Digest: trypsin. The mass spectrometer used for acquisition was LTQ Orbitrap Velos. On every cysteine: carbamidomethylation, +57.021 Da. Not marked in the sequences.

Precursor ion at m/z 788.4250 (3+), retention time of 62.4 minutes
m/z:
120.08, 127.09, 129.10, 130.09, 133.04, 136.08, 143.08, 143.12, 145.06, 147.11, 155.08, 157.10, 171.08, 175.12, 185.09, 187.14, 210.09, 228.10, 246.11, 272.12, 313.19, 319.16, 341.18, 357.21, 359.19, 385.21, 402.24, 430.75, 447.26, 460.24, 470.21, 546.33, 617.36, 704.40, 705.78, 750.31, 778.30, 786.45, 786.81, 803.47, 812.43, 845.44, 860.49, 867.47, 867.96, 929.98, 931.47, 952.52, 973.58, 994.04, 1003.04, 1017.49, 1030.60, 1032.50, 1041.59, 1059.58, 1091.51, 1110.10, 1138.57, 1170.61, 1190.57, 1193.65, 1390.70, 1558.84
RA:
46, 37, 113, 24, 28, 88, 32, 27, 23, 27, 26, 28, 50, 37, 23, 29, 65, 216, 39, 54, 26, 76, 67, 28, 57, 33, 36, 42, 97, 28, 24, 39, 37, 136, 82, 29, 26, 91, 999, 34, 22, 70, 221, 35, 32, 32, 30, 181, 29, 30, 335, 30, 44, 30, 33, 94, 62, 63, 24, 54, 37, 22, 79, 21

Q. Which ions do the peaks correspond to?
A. 147.11 y1, 319.16 y3, 447.26 y4, 546.33 y5, 617.36 y6, 704.40 y7, 803.47 y8, 402.24 y8^2, 860.49 y9, 430.75 y9^2, 1030.60 y11, 1193.65 y12, 867.47 y17^2, 952.52 y19^2, 1003.04 y20^2, 1059.58 y21^2, 1110.10 y22^2, 145.06 b1, 246.11 b2, 359.19 b3, 460.24 b4, 786.45 b7, 1170.61 b11, 1390.70 b13, 129.10 y1-18, 130.09 y1-17, 994.04 y20-18^2, 228.10 b2-18, 341.18 b3-18, 127.09 internal PG-28, 155.08 internal PG, 157.10 internal GV, 357.21 internal IGVS, 136.08 immonium Y

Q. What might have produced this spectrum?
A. [+43.0058]-TTLTGLRPGTEYGIGVSAVKGDK, 90%

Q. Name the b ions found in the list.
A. b1, b2, b3, b4, b7, b11 and b13.

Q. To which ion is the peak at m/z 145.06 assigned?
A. The ion at m/z 145.06 is b1, corresponding to the first residue (T), charge 1+.

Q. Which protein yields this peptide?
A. Tenascin (Tnc, Q80YX1), residues 950 to 972.